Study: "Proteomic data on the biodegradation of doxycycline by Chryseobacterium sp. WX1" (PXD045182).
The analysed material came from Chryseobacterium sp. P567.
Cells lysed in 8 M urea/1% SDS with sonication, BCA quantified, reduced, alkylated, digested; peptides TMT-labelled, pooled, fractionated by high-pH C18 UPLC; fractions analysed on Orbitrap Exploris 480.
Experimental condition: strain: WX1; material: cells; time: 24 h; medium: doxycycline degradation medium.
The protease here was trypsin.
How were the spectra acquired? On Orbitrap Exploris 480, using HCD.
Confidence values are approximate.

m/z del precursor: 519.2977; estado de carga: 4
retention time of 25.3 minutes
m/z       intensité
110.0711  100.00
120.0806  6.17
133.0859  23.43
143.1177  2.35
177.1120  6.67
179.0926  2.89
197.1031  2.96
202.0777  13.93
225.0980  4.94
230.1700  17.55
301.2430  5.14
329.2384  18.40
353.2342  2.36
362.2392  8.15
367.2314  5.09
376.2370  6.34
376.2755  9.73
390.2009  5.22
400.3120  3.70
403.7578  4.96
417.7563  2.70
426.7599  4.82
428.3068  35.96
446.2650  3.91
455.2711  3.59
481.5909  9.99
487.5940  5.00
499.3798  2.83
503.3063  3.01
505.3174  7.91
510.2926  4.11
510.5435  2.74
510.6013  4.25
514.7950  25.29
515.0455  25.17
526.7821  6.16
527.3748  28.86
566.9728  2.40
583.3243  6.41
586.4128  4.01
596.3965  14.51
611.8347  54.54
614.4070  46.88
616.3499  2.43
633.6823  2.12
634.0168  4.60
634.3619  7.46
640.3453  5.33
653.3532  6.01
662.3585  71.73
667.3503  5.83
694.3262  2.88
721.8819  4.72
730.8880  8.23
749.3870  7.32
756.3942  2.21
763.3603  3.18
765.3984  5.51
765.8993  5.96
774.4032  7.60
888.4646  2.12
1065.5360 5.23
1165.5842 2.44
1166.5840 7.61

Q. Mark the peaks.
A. 376.28 [y1], 505.32 [y2], 634.36 [y3], 749.39 [y4], 526.78 [y6^2], 583.32 [y7^2], 611.83 [y8^2], 662.36 [y9^2], 730.89 [y10^2], 487.59 [y10^3], 774.40 [y11^2], 329.24 [b1], 428.31 [b2], 527.37 [b3], 614.41 [b4], 376.24 [b5^2], 426.76 [b6^2], 455.27 [b7^2], 566.97 [b13^3], 616.35 [y3-H2O], 888.46 [y5-NH3], 653.35 [y9-H2O^2], 721.88 [y10-H2O^2], 765.40 [y11-H2O^2], 596.40 [b4-H2O], 367.23 [b5-H2O^2], 417.76 [b6-H2O^2], 446.27 [b7-H2O^2], 301.24 [a1], 400.31 [a2], 499.38 [a3], 586.41 [a4], 514.80 [precursor-H2O^4], 515.05 [precursor-NH3^4], 197.10 [SH-CO internal], 225.10 [SH internal], 110.07 [imm(H)], 120.08 [imm(F)], 230.17 [tag ion], 765.90 [y11-H2O^2 13C]

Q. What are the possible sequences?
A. [TMT6plex]-VVVSHTGIFRDEEK[TMT6plex]
Confidence in the match: 0.99

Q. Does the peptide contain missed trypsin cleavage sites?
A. The peptide has 1, after R10.

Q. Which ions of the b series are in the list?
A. b1, b2, b3, b4, b5, b6, b7 and b13.

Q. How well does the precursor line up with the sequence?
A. m/z (calc) = 519.2979; error = -0.4 ppm.

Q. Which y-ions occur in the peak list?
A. y1, y2, y3, y4, y6, y7, y8, y9, y10 and y11.